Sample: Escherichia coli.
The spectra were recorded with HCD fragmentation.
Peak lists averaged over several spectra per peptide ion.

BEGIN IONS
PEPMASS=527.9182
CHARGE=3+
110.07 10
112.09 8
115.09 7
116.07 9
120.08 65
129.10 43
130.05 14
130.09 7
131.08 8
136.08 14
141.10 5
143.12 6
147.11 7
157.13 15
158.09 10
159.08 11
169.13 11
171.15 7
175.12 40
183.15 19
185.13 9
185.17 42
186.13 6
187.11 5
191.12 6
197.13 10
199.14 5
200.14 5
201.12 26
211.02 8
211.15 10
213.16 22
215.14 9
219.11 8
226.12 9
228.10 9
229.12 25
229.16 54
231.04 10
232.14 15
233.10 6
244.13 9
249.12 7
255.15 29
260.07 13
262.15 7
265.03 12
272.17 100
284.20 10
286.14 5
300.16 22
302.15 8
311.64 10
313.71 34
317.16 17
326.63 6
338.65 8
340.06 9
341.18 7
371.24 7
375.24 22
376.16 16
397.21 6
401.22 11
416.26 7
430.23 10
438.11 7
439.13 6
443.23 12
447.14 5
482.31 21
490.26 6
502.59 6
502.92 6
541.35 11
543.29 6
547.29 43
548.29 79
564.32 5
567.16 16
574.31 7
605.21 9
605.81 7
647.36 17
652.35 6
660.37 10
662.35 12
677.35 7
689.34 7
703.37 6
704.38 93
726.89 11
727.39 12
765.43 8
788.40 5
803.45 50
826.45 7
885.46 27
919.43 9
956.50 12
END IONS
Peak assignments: y1+ +R = 175.12 | y2+ +P = 272.17 | y3+ +E = 401.22 | y4+ +F = 548.29 | y5+ +V = 647.36 | y6+ +G = 704.38 | y7+ +V = 803.45 | b2+ +SA = 159.08 | b3+ +C(+305.07) = 567.16 | y1-NH3+ = 158.09 | y2-NH3+ = 255.15 | a2+ = 131.08 | immonium R-NH3 = 112.09 | immonium F = 120.08
Possible sequences:
1. SAC(+305.07)IVVGVFEPR (confidence 0.99)
Modified residues: glutathionylation on C3
Molecular formula: C67H108N18O22S2
Share of listed intensity explained: 34%
Cleavages seen: 9 of 11
From protein: Cytosol aminopeptidase (pepA, P68767)